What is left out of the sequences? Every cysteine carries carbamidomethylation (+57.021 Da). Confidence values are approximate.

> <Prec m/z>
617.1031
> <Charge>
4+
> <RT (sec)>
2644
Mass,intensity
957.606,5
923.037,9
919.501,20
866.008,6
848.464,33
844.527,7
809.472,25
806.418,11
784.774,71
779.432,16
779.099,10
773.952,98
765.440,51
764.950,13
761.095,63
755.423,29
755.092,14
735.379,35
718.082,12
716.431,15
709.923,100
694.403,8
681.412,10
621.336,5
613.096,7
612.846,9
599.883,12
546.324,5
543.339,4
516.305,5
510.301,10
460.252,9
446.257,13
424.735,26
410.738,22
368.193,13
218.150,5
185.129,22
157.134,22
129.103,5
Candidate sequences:
1. LAEAHVNLAQGYLQLKGLSLQAK, probability 99%
Mods: none | Elemental formula: C111H185N31O32 | Monoisotopic mass: 2464.3802 Da | Precursor mass error: +1.3 ppm | Neutral mass: 2464.383 Da
Identified fragments: 129.103 y(1)-H2O; 157.134 a(2); 185.129 b(2); 218.150 y(2); 368.193 b(7) 2+; 424.735 b(8) 2+; 460.252 b(9) 2+; 516.305 y(14) 3+; 543.339 y(10) 2+; 546.324 y(5); 599.883 y(11) 2+; 612.846 parent-NH3 4+; 613.096 parent-NH3 4+ M+1; 621.336 b(6); 681.412 y(12) 2+; 694.403 y(19) 3+; 709.923 y(13) 2+; 716.431 y(7); 718.082 y(20) 3+; 735.379 b(7); 761.095 y(21) 3+; 764.950 y(14)-H2O 2+; 765.440 y(14)-NH3 2+; 773.952 y(14) 2+; 784.774 y(22) 3+; 809.472 y(15) 2+; 844.527 y(8); 848.464 b(8); 866.008 y(16) 2+; 919.501 b(9); 923.037 y(17) 2+; 957.606 y(9)

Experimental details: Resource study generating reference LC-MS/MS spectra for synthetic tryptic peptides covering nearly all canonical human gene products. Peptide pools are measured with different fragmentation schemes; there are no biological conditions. Sample details: run type: standard. MS/MS fragmentation: HCD. Source: synthetic peptides.